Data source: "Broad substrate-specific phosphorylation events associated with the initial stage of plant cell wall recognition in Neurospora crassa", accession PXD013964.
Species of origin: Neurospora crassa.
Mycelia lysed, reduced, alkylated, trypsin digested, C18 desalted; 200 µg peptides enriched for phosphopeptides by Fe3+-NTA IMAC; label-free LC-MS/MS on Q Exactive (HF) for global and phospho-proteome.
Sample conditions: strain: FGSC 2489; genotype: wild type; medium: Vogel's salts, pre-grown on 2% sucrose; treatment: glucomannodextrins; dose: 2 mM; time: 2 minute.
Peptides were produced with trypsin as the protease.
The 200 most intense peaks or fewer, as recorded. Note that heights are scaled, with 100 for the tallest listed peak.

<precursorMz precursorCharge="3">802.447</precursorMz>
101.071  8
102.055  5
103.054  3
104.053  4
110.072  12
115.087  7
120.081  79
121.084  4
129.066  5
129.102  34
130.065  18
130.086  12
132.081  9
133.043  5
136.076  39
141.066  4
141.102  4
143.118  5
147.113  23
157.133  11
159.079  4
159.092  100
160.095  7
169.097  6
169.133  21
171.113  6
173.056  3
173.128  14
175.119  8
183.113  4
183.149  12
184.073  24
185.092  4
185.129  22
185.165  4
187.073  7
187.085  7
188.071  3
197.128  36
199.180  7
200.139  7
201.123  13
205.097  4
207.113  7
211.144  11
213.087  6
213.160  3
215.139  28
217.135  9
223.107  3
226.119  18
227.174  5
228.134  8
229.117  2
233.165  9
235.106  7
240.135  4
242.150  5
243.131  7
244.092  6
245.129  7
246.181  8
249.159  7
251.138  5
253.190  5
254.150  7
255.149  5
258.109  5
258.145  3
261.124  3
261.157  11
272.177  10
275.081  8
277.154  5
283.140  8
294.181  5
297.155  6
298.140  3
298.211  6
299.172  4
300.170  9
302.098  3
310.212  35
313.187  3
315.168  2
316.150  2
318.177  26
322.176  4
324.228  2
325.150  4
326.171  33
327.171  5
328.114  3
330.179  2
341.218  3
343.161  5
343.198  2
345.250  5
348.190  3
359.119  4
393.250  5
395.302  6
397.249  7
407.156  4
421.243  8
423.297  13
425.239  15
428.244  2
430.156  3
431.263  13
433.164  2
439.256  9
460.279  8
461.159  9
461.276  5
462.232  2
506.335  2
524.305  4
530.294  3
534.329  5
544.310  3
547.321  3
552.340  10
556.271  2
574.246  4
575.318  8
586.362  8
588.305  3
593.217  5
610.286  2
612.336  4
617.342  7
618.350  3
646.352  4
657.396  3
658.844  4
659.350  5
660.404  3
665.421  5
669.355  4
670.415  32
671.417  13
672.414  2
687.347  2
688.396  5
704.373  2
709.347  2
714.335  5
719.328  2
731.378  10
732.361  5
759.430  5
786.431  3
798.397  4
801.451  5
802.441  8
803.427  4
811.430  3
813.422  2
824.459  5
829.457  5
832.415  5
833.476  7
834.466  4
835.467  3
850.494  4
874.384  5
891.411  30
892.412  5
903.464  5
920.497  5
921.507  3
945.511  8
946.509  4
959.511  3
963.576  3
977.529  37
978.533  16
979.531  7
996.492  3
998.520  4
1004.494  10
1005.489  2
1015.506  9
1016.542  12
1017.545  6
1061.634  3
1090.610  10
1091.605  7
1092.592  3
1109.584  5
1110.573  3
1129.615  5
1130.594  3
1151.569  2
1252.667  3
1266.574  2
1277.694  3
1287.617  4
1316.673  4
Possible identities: {"IALYGGLAGEALWLGSYPLDVVK": 0.90}
PTMs: none
Molecular formula: C115H177N25O31
Bond coverage: 18 of 22
Measured neutral mass: 2404.319 Da
Stretches of unproven order: I1-A2, G9-E10, P18-L19
Fragment annotation: 159.092 [Imm-W], 136.076 [Imm-Y], 977.529 [y(9)], 129.102 [y(1)-H2O], 326.171 [internal PLD], 670.415 [y(6)], 147.113 [y(1)], 185.129 [b(2)], 978.533 [y(9) 13C], 425.239 [internal PLDV], 173.128 [y(3)^2], 671.417 [y(6) 13C], 130.086 [y(1)-NH3], 1016.542 [b(11)], 157.133 [a(2)], 1090.610 [y(10)], 246.181 [y(2)], 802.441 [precursor^3], 575.318 [b(6)], 228.134 [internal GGL], 460.279 [y(4)], 945.511 [b(10)], 833.476 [y(7)], 160.095 [Imm-W 13C], 979.531 [y(9) 13C2], 1091.605 [y(10) 13C], 1017.545 [b(11) 13C], 298.211 [b(3)], 102.055 [Imm-E], 903.464 [y(8)-NH3], 327.171 [internal PLD 13C], 759.430 [b(8)], 1129.615 [b(12)], 345.250 [y(3)], 920.497 [y(8)], 242.150 [internal GLA], 258.109 [internal AGE], 461.276 [b(4)], 688.396 [b(7)], 524.305 [internal PLDVV], 299.172 [internal GGLA], 240.135 [internal LGS-H2O], 946.509 [b(10) 13C], 998.520 [b(11)-H2O], 921.507 [y(8) 13C], 258.145 [internal LGS], 547.321 [a(6)], 959.511 [y(9)-H2O], 786.431 [y(14)-H2O^2], 660.404 [a(7)], 348.190 [internal ALY], 672.414 [y(6) 13C2]